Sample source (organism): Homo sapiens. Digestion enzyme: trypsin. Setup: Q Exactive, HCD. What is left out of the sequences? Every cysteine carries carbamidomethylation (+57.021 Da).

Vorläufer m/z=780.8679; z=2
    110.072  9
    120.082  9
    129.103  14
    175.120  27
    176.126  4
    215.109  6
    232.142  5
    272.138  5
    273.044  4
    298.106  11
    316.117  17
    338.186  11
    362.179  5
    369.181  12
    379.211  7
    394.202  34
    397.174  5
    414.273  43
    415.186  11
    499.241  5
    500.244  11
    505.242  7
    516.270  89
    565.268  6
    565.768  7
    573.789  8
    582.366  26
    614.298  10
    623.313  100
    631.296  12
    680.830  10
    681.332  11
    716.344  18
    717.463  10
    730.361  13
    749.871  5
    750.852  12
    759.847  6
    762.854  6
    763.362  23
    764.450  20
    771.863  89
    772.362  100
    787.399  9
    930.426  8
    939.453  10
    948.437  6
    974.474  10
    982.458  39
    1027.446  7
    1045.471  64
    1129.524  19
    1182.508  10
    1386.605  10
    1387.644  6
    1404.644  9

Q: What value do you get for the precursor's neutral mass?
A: 1559.721 Da, where the mass equals 2 times (m/z − 1.00728).

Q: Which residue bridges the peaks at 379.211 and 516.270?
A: Gap of 137.059 observed, consistent with residue mass 137.059 for histidine (H).

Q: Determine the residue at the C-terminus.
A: Arginine, symbol R.

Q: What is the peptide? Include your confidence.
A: Q[+0.9840]ADVFPDRDHFGR, firm, 99%

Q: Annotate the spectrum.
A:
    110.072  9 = imm H
    120.082  9 = imm F
    129.103  14 = unknown
    175.120  27 = y1
    176.126  4 = unknown
    215.109  6 = unknown
    232.142  5 = y2
    272.138  5 = internal-DR
    273.044  4 = unknown
    298.106  11 = b3-H2O
    316.117  17 = b3
    338.186  11 = unknown
    362.179  5 = y3-NH3
    369.181  12 = unknown
    379.211  7 = y3
    394.202  34 = y6^2
    397.174  5 = b4-H2O
    414.273  43 = unknown
    415.186  11 = b4
    499.241  5 = y4-NH3
    500.244  11 = y8^2
    505.242  7 = unknown
    516.270  89 = y4
    565.268  6 = y9-NH3^2
    565.768  7 = y9-NH3^2 isotope
    573.789  8 = unknown
    582.366  26 = unknown
    614.298  10 = y10-H2O^2
    623.313  100 = y10^2
    631.296  12 = y5
    680.830  10 = y11^2
    681.332  11 = y11^2 isotope
    716.344  18 = y12^2
    717.463  10 = unknown
    730.361  13 = unknown
    749.871  5 = unknown
    750.852  12 = unknown
    759.847  6 = unknown
    762.854  6 = unknown
    763.362  23 = unknown
    764.450  20 = unknown
    771.863  89 = p-H2O^2
    772.362  100 = p-NH3^2
    787.399  9 = y6
    930.426  8 = b8
    939.453  10 = unknown
    948.437  6 = unknown
    974.474  10 = unknown
    982.458  39 = y8-NH3
    1027.446  7 = b9-H2O
    1045.471  64 = b9
    1129.524  19 = y9-NH3
    1182.508  10 = b10
    1386.605  10 = b12
    1387.644  6 = unknown
    1404.644  9 = unknown

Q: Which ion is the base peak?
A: The ion observed at m/z 623.313 is y10^2. It represents the last 10 residues (VFPDRDHFGR), charge 2+.

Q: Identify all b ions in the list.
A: b3, b4, b8, b9, b10 and b12.

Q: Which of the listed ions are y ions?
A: y1, y2, y3, y4, y5, y6, y8, y10, y11 and y12.

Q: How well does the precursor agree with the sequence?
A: That is an error of +6.1 ppm, since the calculated m/z is 780.8631.